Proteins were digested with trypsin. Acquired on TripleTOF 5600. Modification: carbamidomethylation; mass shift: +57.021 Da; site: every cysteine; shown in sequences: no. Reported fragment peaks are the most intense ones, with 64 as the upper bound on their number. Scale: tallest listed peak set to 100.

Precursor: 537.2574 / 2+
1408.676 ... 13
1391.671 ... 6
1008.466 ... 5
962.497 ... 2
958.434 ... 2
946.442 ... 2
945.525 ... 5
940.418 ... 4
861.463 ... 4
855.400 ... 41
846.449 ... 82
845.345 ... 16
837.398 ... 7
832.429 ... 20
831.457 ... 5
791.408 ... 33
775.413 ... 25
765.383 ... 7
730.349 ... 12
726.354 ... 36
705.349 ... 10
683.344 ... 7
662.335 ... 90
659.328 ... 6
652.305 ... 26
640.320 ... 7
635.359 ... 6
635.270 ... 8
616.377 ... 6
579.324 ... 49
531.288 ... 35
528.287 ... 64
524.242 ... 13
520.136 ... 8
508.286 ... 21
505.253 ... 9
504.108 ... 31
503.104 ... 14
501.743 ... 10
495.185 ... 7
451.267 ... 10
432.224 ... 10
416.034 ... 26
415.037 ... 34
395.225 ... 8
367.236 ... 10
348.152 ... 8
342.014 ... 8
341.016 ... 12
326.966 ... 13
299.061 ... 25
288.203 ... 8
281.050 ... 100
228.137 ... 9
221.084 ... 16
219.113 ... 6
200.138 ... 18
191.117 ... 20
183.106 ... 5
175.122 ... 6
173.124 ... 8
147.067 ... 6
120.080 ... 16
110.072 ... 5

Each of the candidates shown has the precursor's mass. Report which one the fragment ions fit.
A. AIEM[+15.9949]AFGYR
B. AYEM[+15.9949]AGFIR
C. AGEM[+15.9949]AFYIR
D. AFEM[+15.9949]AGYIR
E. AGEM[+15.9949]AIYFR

It is D, AFEM[+15.9949]AGYIR.

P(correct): 99%
Peak identities:
120.080,imm F
175.122,y1
191.117,a2
219.113,b2
288.203,y2
348.152,b3
451.267,y3
495.185,b4
501.743,y8(2+)
508.286,y4
579.324,y5
726.354,y6
791.408,y7-CH4SO
837.398,y7-H2O
855.400,y7